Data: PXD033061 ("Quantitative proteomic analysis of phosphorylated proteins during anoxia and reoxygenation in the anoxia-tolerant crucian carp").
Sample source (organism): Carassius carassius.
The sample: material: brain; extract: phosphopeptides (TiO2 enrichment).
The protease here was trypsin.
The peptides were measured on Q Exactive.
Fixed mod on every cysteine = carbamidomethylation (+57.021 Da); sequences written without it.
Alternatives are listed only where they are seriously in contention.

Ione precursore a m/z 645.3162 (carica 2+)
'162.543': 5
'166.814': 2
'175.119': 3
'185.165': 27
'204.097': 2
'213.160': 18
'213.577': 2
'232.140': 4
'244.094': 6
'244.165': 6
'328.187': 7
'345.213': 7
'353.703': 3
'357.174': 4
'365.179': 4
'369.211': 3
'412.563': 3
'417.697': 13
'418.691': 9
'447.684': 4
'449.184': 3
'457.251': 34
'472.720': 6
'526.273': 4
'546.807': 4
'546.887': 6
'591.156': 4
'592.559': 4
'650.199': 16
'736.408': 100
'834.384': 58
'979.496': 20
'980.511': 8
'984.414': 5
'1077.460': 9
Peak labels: 736.408 = y8-H3PO4, 834.384 = y8, 457.251 = y5, 185.165 = a2, 979.496 = y10-H3PO4, 213.160 = b2, 417.697 = y8^2, 1077.460 = y10, 328.187 = b3, 472.720 = y9-H2O^2, 244.094 = internal-DQ, 526.273 = y6-H3PO4, 357.174 = internal-LDQ, 232.140 = y2, 175.119 = y1
Best hit: VLDQPLS[Phospho]PGAGR
Estimated confidence: 0.99
PTMs: phosphorylation on S7; Calculated monoisotopic mass: 1288.6177 Da; Precursor mass error: +0.1 ppm; Share of listed intensity explained: 76%; Backbone bonds with an ion: 6 of 11; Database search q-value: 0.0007; Protein: phosphatidylinositol-3,4,5-trisphosphate 5-phosphatase (LOC113099025, A0A6P6PGF8); Residues whose order the peaks leave open: V1-L2, P5-S7, P8-A10